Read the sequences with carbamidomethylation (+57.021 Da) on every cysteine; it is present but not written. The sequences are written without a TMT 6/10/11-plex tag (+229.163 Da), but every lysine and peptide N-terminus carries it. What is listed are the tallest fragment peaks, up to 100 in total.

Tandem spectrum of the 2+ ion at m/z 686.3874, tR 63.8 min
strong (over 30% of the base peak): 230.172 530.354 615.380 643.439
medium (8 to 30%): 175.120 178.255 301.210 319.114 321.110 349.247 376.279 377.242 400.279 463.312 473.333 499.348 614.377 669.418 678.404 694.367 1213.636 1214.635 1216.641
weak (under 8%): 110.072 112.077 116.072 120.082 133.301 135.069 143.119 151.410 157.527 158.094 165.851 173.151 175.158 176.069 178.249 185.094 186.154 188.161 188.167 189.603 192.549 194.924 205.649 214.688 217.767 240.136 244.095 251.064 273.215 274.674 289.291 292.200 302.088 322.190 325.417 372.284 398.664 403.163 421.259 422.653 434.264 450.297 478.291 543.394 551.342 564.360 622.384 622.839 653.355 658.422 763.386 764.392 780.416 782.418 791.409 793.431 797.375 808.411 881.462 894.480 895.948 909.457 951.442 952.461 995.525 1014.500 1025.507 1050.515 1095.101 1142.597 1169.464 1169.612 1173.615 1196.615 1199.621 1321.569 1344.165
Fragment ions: 376.279 (y1), 463.312 (y2), 564.360 (y3), 678.404 (y4), 793.431 (y5), 894.480 (y6), 995.525 (y7), 377.242 (b1), 478.291 (b2), 694.367 (b4), 808.411 (b5), 909.457 (b6), 349.247 (a1), 450.297 (a2), 551.342 (a3), 780.416 (a5), 881.462 (a6), 120.082 (imm F), 230.172 (cleaved tag)
Peptide call: FTTN(deam)NTSK 99%
Mods: deamidation on N4
Molecular formula: C54[13C]8H100N12[15N]2O20
Cleavages seen: 7 of 7
Protein's organism: Desulfitobacterium hafniense
Measured neutral mass: 1370.760 Da

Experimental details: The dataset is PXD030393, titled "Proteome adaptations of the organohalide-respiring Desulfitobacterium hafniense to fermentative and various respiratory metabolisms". The sample is from Desulfitobacterium hafniense DCB-2. Experimental condition: strain: DCB-2; material: cells; extract: OFF-Gel peptide fraction; fraction: 06. Peptides were generated by digestion with trypsin. Fragmentation: HCD; instrument: Orbitrap Fusion Lumos.